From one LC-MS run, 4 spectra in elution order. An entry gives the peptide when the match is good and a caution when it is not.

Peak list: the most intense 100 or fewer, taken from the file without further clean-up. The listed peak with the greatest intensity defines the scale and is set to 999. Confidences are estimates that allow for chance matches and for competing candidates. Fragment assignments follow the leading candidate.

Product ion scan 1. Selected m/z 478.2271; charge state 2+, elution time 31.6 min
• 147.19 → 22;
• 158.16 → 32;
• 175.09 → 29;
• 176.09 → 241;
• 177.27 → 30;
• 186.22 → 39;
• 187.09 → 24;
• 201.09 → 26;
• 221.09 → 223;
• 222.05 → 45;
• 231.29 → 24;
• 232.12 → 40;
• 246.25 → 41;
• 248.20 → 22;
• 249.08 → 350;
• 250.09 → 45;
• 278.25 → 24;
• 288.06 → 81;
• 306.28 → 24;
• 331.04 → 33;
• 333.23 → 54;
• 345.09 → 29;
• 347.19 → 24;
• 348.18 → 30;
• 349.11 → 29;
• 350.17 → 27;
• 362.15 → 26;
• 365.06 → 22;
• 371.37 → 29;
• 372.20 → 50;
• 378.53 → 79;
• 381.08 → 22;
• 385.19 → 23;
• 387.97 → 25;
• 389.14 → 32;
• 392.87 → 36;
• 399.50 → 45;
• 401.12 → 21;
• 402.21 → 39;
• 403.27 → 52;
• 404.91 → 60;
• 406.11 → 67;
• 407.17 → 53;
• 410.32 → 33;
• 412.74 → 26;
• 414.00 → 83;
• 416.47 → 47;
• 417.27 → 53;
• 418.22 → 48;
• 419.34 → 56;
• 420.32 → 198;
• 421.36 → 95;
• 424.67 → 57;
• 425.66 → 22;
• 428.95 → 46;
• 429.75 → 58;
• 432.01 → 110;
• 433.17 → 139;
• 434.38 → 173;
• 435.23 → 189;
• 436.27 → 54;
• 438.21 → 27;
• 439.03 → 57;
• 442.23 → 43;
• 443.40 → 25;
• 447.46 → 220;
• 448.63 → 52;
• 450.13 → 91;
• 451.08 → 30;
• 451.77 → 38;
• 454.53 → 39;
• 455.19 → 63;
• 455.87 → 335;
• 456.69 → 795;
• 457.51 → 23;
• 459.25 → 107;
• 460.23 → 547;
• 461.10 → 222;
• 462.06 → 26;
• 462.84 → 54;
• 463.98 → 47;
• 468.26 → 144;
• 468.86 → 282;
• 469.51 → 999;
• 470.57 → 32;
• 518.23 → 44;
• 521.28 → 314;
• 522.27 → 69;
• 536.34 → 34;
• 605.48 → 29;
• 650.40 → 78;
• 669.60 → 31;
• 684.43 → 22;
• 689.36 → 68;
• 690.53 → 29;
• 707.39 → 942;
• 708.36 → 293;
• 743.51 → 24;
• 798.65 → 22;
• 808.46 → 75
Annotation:
| m/z | ion |
|---|---|
| 175.09 | y1 +R |
| 333.23 | y3 +TG |
| 420.32 | y4 +S |
| 521.28 | y5 +T |
| 650.40 | y6 +E |
| 707.39 | y7 +G |
| 808.46 | y8 +T |
| 249.08 | b2 +FT |
| 306.28 | b3 +G |
| 435.23 | b4 +E |
| 536.34 | b5 +T |
| 158.16 | y1-NH3 |
| 402.21 | y4-H2O |
| 403.27 | y4-NH3 |
| 689.36 | y7-H2O |
| 288.06 | b3-H2O |
| 518.23 | b5-H2O |
| 221.09 | a2 |
| 278.25 | a3 |
| 469.51 | precursor-H2O^2 |
| 436.27 | b4+i |
| 522.27 | y5+i |
| 690.53 | y7-H2O+i |
| 708.36 | y7+i |
Peptide matches:
- FTGETSTGR (99%)
Modified residues: none | Monoisotopic mass: 954.4407 Da | Intensity explained: 42% | Observed mass: 954.440 Da | Specificity: one end was not made by the enzyme

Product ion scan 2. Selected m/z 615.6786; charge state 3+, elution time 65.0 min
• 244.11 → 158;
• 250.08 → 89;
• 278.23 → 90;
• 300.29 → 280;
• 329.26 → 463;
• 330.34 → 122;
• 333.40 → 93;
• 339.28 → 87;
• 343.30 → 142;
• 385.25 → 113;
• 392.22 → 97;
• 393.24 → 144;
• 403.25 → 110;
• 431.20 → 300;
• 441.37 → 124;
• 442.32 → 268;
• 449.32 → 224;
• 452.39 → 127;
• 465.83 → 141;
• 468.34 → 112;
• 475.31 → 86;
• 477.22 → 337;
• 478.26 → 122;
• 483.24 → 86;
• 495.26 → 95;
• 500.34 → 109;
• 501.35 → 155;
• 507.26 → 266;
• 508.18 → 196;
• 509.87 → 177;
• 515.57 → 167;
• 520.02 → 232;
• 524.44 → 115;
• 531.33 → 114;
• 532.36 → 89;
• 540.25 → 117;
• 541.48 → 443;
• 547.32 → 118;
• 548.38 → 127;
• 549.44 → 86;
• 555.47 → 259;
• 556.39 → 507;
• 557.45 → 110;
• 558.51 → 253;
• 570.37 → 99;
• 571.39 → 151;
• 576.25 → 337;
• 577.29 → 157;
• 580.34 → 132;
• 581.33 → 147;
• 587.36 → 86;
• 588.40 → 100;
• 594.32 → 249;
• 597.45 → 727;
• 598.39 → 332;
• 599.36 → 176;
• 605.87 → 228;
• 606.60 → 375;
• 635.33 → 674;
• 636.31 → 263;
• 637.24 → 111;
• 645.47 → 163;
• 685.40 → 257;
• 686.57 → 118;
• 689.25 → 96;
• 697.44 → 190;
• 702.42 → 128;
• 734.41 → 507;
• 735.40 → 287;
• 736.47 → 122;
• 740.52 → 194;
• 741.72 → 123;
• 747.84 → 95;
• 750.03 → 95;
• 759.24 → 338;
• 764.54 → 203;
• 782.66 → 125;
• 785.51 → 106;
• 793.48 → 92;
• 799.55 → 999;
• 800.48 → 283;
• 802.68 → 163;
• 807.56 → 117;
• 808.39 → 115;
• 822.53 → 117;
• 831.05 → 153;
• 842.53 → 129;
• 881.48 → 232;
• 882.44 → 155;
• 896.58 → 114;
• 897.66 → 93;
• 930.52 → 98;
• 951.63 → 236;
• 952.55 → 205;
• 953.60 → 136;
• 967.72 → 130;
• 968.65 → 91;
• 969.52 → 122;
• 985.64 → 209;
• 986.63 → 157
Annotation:
| m/z | ion |
|---|---|
| 329.26 | y3 +PGR |
| 442.32 | y4 +L |
| 556.39 | y5 +N |
| 685.40 | y6 +E |
| 541.48 | y10^2 |
| 697.44 | y14^2 |
| 802.68 | y16^2 +PI |
| 339.28 | b3 +IKP |
| 452.39 | b4 +I |
| 606.60 | b6 +PG |
| 764.54 | b8 +GT |
| 431.20 | b9^2 +P |
| 524.44 | b11^2 +AD |
| 702.42 | b14^2 +LEN |
| 759.24 | b15^2 +L |
| 807.56 | b16^2 +P |
| 588.40 | b6-H2O |
| 645.47 | b7-H2O or b13^2 |
| 557.45 | y5+i |
| 686.57 | y6+i |
Peptide matches:
- IKPIPGGTPADLENLPGR (99%)
Modified residues: none | Monoisotopic mass: 1844.0156 Da | Intensity explained: 24% | Observed mass: 1844.014 Da | Specificity: one end was not made by the enzyme

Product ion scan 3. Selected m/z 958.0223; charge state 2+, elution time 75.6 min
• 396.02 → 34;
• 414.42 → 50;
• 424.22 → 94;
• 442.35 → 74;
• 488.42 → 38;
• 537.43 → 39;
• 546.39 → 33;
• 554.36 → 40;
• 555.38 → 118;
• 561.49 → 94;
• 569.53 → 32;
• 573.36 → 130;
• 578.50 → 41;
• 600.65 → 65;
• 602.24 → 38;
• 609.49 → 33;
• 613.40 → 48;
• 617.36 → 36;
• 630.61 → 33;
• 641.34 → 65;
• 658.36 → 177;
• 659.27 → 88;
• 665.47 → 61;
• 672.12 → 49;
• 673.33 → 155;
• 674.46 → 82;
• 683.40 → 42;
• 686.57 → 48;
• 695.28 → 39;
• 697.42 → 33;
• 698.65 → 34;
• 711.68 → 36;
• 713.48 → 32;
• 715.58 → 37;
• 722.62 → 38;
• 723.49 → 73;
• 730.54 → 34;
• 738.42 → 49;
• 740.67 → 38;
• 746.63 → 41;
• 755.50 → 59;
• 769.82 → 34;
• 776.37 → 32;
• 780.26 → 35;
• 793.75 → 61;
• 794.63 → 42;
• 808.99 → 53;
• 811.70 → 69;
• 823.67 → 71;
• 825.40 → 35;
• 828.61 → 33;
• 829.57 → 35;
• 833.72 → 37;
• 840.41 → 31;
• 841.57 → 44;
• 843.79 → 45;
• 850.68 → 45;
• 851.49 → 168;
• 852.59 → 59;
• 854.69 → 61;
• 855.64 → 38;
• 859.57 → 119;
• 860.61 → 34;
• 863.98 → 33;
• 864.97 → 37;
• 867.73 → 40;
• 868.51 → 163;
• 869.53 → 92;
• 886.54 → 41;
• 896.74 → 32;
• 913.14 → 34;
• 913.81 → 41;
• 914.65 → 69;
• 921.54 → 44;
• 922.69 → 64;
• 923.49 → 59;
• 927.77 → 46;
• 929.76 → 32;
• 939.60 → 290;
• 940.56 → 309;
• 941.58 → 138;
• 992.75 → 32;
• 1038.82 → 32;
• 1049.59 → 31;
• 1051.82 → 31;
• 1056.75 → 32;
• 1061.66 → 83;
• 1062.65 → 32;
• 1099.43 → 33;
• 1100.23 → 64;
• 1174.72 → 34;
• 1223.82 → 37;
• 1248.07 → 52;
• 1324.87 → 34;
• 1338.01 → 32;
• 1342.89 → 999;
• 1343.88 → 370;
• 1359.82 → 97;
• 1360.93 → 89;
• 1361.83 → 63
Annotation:
| m/z | ion |
|---|---|
| 578.50 | y6 |
| 859.57 | y9 +PAI |
| 1061.66 | y11 +TT |
| 1174.72 | y12 +L |
| 1342.89 | y14 +PA |
| 573.36 | b6 |
| 1056.75 | b11 |
| 561.49 | y6-NH3 |
| 673.33 | y7-H2O |
| 841.57 | y9-H2O |
| 1324.87 | y14-H2O |
| 442.35 | b5-H2O |
| 555.38 | b6-H2O |
| 723.49 | b8-H2O |
| 713.48 | a8 |
| 860.61 | y9+i |
| 1062.65 | y11+i |
| 1343.88 | y14+i |
Peptide matches:
- SVESGIPALTTPAISSGSIK (40%)
- something unlisted (60%)
Observed mass: 1914.030 Da

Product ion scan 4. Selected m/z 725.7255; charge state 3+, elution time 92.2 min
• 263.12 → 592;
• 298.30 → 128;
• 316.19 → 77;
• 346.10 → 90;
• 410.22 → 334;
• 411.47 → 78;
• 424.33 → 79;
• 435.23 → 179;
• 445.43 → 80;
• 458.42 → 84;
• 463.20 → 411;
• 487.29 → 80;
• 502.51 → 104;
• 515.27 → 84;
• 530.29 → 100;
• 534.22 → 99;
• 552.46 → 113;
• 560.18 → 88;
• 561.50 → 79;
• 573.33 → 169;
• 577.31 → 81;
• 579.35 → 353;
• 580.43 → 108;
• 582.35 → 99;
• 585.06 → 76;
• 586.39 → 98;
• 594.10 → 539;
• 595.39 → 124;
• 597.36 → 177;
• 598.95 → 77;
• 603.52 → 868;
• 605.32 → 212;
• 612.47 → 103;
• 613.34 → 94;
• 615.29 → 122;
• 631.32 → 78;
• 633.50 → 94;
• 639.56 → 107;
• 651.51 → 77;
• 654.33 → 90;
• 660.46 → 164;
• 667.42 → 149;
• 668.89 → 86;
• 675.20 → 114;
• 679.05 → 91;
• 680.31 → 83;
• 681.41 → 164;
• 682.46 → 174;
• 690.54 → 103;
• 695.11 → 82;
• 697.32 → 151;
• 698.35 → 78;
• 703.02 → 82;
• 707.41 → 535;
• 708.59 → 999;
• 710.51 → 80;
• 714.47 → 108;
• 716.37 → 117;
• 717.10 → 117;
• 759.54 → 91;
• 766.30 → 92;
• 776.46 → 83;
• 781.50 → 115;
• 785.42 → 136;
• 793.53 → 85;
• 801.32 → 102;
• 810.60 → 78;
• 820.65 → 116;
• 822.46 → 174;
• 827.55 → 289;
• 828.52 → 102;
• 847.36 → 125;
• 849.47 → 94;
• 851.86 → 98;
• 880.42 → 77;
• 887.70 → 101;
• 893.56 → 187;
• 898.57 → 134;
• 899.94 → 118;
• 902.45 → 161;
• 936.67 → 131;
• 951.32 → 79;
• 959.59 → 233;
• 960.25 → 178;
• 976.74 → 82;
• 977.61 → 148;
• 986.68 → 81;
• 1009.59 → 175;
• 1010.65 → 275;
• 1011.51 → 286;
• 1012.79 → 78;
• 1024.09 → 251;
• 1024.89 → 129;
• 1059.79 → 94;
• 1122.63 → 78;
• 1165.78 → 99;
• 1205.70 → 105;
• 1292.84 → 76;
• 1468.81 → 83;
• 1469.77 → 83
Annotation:
| m/z | ion |
|---|---|
| 579.35 | y6 |
| 707.41 | y7 +K |
| 822.46 | y8 +D |
| 639.56 | y12^2 |
| 675.20 | y13^2 +A |
| 959.59 | y18^2 |
| 1024.09 | y19^2 +E |
| 615.29 | b5 |
| 827.55 | b7 +IV |
| 898.57 | b8 +A |
| 1011.51 | b9 +I |
| 1468.81 | b13 |
| 1010.65 | b19^2 |
| 710.51 | b6-H2O |
| 880.42 | b8-H2O |
| 580.43 | y6+i |
| 828.52 | b7+i |
| 1469.77 | b13+i |
Peptide matches:
- KEDLEIVAINDLDKPAALAH (99%)
Modified residues: none | Monoisotopic mass: 2174.1583 Da | Intensity explained: 22% | Observed mass: 2174.155 Da | Specificity: one end was not made by the enzyme

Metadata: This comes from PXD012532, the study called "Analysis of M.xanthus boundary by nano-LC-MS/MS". The sample material stems from Myxococcus xanthus DK 1622. Proteomics of Myxococcus xanthus colony boundaries formed between wild-type DK1622 and the incompatible immunity mutant ΔMXAN_0049 on agar plates. Cells from the boundary zone are compared with cells from non-boundary interaction zones (DK1622 against DK1622 and ΔMXAN_0049 against ΔMXAN_0049), with three biological replicates each. Enzyme used for proteolysis: trypsin. MS/MS on LTQ Orbitrap Velos, fragmentation by CID. Fragments were measured at unit resolution, so match them within 0.5 m/z.